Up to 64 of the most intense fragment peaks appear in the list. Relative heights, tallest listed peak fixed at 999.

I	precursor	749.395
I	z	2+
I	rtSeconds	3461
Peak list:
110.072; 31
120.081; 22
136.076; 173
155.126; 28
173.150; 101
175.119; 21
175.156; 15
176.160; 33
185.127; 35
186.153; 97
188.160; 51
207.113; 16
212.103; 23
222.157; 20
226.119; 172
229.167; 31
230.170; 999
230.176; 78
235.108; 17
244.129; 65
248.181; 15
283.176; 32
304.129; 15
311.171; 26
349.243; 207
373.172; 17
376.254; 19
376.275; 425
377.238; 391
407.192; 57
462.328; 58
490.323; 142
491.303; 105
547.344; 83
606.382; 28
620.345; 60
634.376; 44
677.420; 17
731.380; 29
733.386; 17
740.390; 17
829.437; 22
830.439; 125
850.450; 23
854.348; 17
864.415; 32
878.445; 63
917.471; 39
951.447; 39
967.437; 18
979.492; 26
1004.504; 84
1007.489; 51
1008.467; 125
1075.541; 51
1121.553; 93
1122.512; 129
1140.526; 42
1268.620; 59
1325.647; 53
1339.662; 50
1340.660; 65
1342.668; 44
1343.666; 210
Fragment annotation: 120.081 is imm. F | 230.170 is intact tag | 349.243 is a1 | 373.172 is int LGSD | 376.275 is y1 | 377.238 is b1 | 462.328 is a2 | 490.323 is b2 | 491.303 is y2 | 547.344 is b3 | 606.382 is a4 | 620.345 is y3 | 634.376 is b4 | 731.380 is y4-H2O | 740.390 is prec-H2O^2+ | 850.450 is a6 | 864.415 is y5 | 878.445 is b6 | 951.447 is y6 | 979.492 is a7 | 1007.489 is b7 | 1008.467 is y7 | 1121.553 is y8 | 1122.512 is b8
Ranking:
1) (+229.16)-FLGSDEEDK(+229.16) (confidence 99%)
Modifications: a TMT 6/10/11-plex tag on the N-terminus and a TMT 6/10/11-plex tag on K9
Protein: Nuclear pore complex protein Nup88 (NUP88, Q99567)
Protein positions: 427-435
Neutral mass: 1496.775 Da

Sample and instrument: Sample source (organism): Homo sapiens. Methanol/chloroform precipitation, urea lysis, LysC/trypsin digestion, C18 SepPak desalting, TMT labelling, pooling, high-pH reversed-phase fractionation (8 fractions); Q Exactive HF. Sample conditions: run type: fraction series; material: cells; fraction: 2. Enzyme: trypsin. Fragmentation was carried out by HCD, with Q Exactive HF as the instrument.